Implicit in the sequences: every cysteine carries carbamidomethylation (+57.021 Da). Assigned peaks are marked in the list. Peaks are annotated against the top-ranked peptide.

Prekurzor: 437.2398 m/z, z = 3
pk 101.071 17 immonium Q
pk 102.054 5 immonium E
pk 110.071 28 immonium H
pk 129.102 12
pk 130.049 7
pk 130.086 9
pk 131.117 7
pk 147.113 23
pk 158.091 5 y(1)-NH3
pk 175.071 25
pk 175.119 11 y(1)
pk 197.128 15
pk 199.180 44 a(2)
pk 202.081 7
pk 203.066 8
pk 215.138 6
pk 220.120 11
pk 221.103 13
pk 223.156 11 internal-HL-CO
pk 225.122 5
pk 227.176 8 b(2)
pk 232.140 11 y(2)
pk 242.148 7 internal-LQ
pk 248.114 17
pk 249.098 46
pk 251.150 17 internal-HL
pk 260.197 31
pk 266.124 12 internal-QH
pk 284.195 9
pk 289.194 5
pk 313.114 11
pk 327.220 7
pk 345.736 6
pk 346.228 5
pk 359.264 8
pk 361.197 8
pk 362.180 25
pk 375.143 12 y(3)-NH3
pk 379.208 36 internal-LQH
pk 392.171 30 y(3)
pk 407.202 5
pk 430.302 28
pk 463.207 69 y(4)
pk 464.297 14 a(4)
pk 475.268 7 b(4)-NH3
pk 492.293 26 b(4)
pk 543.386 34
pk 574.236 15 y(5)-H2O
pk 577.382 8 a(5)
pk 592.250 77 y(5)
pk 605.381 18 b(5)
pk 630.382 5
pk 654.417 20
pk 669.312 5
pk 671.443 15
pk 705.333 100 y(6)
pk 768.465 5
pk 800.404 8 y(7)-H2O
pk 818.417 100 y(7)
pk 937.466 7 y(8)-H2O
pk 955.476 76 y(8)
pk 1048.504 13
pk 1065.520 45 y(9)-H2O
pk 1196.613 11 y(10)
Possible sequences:
  LLQHLLEACGR (99%)
Modifications: only the fixed ones
Molecular formula: C56H96N18O16S
Calculated monoisotopic mass: 1308.6972 Da
Mass error: +0.3 ppm
Intensity explained: 65%
Backbone bonds with an ion: 10 of 10
Observed mass: 1308.698 Da
Further peaks fit a co-eluting peptide: DSQLAVLK, 2+, precursor 437.26. Ions: y(1) 147.113, b(2) 203.066, y(2) 260.197, y(3) 359.264, y(4) 430.302, y(5) 543.386, y(6) 671.443

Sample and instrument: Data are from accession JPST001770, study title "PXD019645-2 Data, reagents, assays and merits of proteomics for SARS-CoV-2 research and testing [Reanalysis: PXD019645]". Protein digestion was performed with trypsin. The mass spectrometer was Orbitrap Fusion Lumos.